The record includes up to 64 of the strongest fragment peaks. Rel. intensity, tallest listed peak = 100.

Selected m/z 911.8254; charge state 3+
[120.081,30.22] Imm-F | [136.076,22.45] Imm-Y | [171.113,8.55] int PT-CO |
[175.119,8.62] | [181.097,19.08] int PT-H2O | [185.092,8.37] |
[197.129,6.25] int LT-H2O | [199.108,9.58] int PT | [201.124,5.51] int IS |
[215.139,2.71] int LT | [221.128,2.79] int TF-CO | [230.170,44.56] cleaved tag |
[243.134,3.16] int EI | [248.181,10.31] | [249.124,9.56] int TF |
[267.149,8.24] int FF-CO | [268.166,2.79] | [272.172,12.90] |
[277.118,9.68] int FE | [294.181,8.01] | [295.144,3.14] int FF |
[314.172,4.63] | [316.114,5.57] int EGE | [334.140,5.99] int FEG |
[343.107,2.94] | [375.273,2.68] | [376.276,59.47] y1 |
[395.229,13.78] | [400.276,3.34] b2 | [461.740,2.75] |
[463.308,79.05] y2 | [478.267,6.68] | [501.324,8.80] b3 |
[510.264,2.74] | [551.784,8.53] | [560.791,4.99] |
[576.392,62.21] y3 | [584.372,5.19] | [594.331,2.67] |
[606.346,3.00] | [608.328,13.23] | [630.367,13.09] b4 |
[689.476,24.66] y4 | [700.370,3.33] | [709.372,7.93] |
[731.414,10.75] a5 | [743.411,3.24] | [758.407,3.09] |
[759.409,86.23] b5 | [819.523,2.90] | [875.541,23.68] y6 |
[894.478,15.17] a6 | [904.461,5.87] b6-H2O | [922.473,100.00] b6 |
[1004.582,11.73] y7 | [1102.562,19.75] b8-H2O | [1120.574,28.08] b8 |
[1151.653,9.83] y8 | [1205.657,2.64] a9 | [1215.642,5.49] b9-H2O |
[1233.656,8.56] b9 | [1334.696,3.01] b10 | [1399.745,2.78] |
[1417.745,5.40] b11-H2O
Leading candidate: (+229.16)-GLTEEYPTLTTFFEGEIISK(+229.16)
Reliability: 99%
Elemental formula: C121[13C]8H199N23[15N]2O39 | Theoretical neutral mass: 2732.4566 Da | Error: -0.8 ppm | Intensity explained: 84% | Bond coverage: 15 of 19 | Protein: Glucose-induced degradation protein 4 homolog (GID4, Q8IVV7) | Location: 163-182 | Organism: Homo sapiens | Order not fixed by the main ion series: G1-L2, P7-T8, T11-F12, G15-E16

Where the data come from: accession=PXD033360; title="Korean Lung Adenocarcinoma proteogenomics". The sample comes from Homo sapiens. Conditions of this sample: material: lung tissue; clinical group: never-smoker lung adenocarcinoma without EGFR or ALK alteration; extract: tryptic peptides, high-pH reversed-phase fraction, global proteome; fraction: 19. Digestion of the proteins employed trypsin. Mass spectrometer: Q Exactive. Fragmentation method: HCD.